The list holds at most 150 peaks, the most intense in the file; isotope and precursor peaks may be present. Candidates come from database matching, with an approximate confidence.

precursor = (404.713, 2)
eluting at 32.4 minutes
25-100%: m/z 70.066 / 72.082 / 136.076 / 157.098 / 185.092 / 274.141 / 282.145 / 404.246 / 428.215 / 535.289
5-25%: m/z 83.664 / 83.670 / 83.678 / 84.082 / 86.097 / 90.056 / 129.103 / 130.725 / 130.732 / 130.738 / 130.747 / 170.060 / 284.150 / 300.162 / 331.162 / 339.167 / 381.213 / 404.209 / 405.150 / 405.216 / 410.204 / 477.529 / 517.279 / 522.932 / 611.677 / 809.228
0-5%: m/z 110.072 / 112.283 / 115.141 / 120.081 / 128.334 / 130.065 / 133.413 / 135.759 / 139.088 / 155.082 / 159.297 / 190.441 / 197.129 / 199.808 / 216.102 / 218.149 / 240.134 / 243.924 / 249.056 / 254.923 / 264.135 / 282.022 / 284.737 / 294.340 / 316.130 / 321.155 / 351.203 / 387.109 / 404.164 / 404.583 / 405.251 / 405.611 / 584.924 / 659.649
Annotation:
70.066: immonium P
72.082: immonium V
90.056: y1
155.082: internal-PG
157.098: a2
185.092: b2
197.129: internal-PV
264.135: b3-H2O
274.141: y3
282.145: b3
331.162: y4
339.167: internal-PGPS
351.203: internal-PVPG
381.213: b4
410.204: y5-H2O
428.215: y5
517.279: b6-H2O
535.289: b6
Ranking: {"SPPVPGPSA": "very strong, 99%"}
PTMs: none
Theoretical neutral mass: 807.4127 Da
Matched intensity: 49%
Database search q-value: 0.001
Protein match: F-box only protein 28 (FBXO28, Q9NVF7)
Order not shown by the fragments: S1-P2, P7-S8

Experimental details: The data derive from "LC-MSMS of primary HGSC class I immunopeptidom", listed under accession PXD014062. Sample: Homo sapiens. The peptides went into the measurement without being digested by a protease. Instrument of acquisition: Q Exactive HF.